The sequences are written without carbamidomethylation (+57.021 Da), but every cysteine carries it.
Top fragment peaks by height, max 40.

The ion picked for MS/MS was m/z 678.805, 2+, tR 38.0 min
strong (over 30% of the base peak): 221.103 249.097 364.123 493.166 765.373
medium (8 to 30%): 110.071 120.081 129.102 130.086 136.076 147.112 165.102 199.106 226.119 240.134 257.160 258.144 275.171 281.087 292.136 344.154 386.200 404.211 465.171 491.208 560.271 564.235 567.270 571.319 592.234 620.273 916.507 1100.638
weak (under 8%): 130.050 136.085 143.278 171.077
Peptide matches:
#1 (pyro)-QHDEVPTYEQK, high, 99%
Modifications: cyclisation to pyroglutamate on the N-terminus
Formula: C59H85N15O22
Calculated monoisotopic mass: 1355.5994 Da
Order not fixed by the main ion series: Q1-H2, P6-T7
Peak labels: 147.11 [y1], 275.17 [y2], 404.21 [y3], 567.27 [y4], 765.37 [y6], 249.10 [b2], 364.12 [b3], 493.17 [b4], 592.23 [b5], 129.10 [y1-H2O], 130.09 [y1-NH3], 257.16 [y2-H2O], 258.14 [y2-NH3], 386.20 [y3-H2O], 221.10 [a2], 465.17 [a4], 564.24 [a5], 199.11 [PT internal], 491.21 [PTYE internal], 110.07 [imm H], 136.08 [imm Y]

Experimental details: Cleaved with trypsin. Mass spectrometer Q Exactive, fragmentation HCD.